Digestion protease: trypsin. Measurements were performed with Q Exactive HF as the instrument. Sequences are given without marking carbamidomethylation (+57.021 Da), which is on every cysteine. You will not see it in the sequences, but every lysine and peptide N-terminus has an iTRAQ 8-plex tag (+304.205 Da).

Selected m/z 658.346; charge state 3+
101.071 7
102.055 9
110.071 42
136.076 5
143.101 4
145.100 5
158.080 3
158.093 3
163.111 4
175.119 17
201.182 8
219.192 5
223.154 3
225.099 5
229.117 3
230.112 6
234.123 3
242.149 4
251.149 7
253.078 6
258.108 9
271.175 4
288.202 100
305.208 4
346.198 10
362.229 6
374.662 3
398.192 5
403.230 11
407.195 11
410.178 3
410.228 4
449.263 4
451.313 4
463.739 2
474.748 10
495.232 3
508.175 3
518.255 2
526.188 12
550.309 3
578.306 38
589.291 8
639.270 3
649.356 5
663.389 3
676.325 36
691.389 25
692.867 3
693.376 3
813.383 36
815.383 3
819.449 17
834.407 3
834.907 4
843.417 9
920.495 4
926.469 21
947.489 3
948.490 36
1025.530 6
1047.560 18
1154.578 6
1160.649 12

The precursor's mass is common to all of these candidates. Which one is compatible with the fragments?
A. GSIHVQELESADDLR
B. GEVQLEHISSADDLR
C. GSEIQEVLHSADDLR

C. Tally of matched b and y ions: 11 for A, 10 for B and 23 for C.

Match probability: 99%
Peak assignments: 101.071 is immonium Q; 102.055 is immonium E; 110.071 is immonium H; 158.093 is y_1-NH3; 175.119 is y_1; 223.154 is internal-LH-CO; 225.099 is internal-HS; 229.117 is internal-EV; 230.112 is internal-QE-CO; 242.149 is internal-IQ; 251.149 is internal-LH; 258.108 is internal-QE; 271.175 is y_2-NH3; 288.202 is y_2; 362.229 is b_1; 398.192 is y_7-H2O^2+; 403.230 is y_3; 407.195 is y_7^2+; 449.263 is b_2; 463.739 is y_8^2+; 518.255 is y_4; 550.309 is a_3; 578.306 is b_3; 589.291 is y_5; 649.356 is b_9^2+; 676.325 is y_6; 691.389 is b_4; 692.867 is b_10^2+; 813.383 is y_7; 819.449 is b_5; 834.407 is b_13-H2O^2+; 834.907 is b_13-NH3^2+; 843.417 is b_13^2+; 920.495 is a_6; 926.469 is y_8; 948.490 is b_6; 1025.530 is y_9; 1047.560 is b_7; 1154.578 is y_10; 1160.649 is b_8